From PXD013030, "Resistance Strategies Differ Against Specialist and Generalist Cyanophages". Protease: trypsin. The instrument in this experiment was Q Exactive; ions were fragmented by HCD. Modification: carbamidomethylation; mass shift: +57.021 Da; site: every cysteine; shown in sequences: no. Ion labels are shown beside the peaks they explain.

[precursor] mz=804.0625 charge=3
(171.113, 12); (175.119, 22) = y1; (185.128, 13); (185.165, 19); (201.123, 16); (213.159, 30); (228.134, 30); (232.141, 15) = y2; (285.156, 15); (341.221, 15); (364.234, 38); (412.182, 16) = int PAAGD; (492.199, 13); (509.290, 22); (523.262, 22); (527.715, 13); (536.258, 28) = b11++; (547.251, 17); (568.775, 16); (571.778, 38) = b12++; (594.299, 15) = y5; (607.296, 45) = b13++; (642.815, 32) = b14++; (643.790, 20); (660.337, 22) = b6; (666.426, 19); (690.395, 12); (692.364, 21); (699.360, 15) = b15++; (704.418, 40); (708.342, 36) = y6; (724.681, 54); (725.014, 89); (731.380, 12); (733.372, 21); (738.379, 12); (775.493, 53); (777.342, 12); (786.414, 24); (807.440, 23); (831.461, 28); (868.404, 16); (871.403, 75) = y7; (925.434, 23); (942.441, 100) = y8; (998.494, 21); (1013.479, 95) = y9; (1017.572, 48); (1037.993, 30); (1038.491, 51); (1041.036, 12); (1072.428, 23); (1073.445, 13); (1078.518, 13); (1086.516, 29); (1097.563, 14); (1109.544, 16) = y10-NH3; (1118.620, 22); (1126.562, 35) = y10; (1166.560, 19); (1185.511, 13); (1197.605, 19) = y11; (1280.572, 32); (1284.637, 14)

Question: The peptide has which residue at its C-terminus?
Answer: Residue: arginine (R).

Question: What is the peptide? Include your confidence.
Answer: LKAM[+15.9949]EAPAAGDAAALAAYNNTFGR, probability 0.99

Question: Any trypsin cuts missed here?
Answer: Number missed: 1, directly after K2.

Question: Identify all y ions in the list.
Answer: y1, y2, y5, y6, y7, y8, y9, y10 and y11.

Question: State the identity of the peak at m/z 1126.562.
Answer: mz=1126.562; ion=y10; description=the last 10 residues (LAAYNNTFGR), charge 1+